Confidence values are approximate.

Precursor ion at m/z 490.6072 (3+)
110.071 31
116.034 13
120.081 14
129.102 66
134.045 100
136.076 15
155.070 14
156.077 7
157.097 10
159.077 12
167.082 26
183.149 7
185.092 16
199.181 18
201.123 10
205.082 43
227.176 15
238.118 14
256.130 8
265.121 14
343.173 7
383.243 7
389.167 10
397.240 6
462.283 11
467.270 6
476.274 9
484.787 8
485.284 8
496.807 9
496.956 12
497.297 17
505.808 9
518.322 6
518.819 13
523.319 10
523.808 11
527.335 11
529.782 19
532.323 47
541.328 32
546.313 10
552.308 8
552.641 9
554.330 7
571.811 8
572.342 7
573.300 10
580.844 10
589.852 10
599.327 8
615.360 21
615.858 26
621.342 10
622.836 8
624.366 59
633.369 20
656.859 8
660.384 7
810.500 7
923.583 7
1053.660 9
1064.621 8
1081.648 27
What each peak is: 134.045 y1, 205.082 y2, 389.167 y4, 810.500 b8, 923.583 b9, 505.808 b10²⁺, 1081.648 b11, 541.328 b11²⁺, 589.852 b12²⁺, 633.369 b13²⁺, 116.034 y1-H2O, 397.240 b8-NH3²⁺, 496.807 b10-H2O²⁺, 497.297 b10-NH3²⁺, 1064.621 b11-NH3, 532.323 b11-H2O²⁺, 580.844 b12-H2O²⁺, 624.366 b13-H2O²⁺, 1053.660 a11, 157.097 PS-CO internal, 159.077 SA internal, 167.082 PS-H2O internal, 185.092 PS internal, 199.181 II-CO internal, 201.123 IS internal, 227.176 II internal, 238.118 SAP-H2O internal, 256.130 SAP internal
ID: QGGAKRVIISAPSAD
Probability correct: 0.99
Mods: none; Theoretical neutral mass: 1468.7998 Da; Bonds covered: 7 of 14; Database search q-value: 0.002; Protein: Glyceraldehyde-3-phosphate dehydrogenase (GAPDH, P04406); Protein's organism: Homo sapiens; Order taken from the database: Q1-I8

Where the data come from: Species listed for the study: Escherichia coli and Homo sapiens. Sample details: strain: A549; material: cells. The spectra come from peptides that were not subjected to protease digestion. Tandem mass spectra were obtained on Orbitrap Exploris 480 by means of HCD fragmentation.